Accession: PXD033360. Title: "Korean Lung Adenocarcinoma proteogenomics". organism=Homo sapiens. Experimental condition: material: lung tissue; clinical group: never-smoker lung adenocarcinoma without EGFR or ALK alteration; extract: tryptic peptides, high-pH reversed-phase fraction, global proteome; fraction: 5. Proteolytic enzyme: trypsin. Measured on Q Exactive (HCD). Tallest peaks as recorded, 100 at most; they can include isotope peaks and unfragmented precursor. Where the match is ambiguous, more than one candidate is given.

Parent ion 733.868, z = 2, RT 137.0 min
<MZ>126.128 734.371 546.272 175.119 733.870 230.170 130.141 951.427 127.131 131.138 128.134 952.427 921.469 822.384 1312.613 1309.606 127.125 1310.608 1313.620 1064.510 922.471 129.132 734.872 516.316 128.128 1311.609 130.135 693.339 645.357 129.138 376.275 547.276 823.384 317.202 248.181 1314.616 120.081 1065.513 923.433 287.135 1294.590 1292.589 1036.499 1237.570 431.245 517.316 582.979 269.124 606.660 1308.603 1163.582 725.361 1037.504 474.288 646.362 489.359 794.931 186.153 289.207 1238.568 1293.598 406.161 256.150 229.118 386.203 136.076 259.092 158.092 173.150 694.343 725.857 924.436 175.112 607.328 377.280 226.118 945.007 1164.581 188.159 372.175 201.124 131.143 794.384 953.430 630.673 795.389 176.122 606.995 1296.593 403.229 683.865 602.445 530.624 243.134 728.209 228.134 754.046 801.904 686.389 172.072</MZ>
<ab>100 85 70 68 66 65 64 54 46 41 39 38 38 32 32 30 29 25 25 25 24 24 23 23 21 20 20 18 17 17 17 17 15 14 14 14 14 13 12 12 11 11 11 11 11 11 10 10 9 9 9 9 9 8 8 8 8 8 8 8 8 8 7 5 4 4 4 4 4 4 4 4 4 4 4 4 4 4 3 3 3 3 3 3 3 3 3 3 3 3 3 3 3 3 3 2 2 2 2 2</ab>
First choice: (+229.16)-SNDFEELVER, probability 99%
Chemical formula: C60[13C]4H100N15[15N]O23; Calculated mass: 1465.7252 Da; Protein's organism: Homo sapiens; Order taken from the database: none
Interpreted peaks: 120.081 = immonium F; 126.128 = reporter ion; 127.125 = reporter ion; 127.131 = reporter ion; 128.128 = reporter ion; 128.134 = reporter ion; 129.132 = reporter ion; 129.138 = reporter ion; 130.135 = reporter ion; 130.141 = reporter ion; 131.138 = reporter ion; 131.143 = reporter ion; 158.092 = y1-NH3; 175.119 = y1; 176.122 = y1 M+1; 201.124 = internal VE-CO; 229.118 = internal VE; 230.170 = intact tag; 243.134 = internal EL; 259.092 = internal EE; 287.135 = y2-NH3; 289.207 = a1; 317.202 = b1; 372.175 = internal EEL; 386.203 = y3-NH3; 403.229 = y3; 406.161 = internal FEE; 431.245 = b2; 516.316 = y4; 517.316 = y4 M+1; 546.272 = b3; 547.276 = b3 M+1; 645.357 = y5; 646.362 = y5 M+1; 693.339 = b4; 694.343 = b4 M+1; 725.361 = parent-NH3(2+); 725.857 = parent-NH3(2+) M+1; 733.870 = parent(2+); 734.371 = parent(2+) M+1; 734.872 = parent(2+) M+2; 794.384 = a5; 795.389 = a5 M+1; 822.384 = b5; 823.384 = b5 M+1; 921.469 = y7; 922.471 = y7 M+1; 923.433 = a6; 924.436 = a6 M+1; 951.427 = b6; 952.427 = b6 M+1; 953.430 = b6 M+2; 1036.499 = y8; 1037.504 = y8 M+1; 1064.510 = b7; 1065.513 = b7 M+1; 1163.582 = b8; 1164.581 = b8 M+1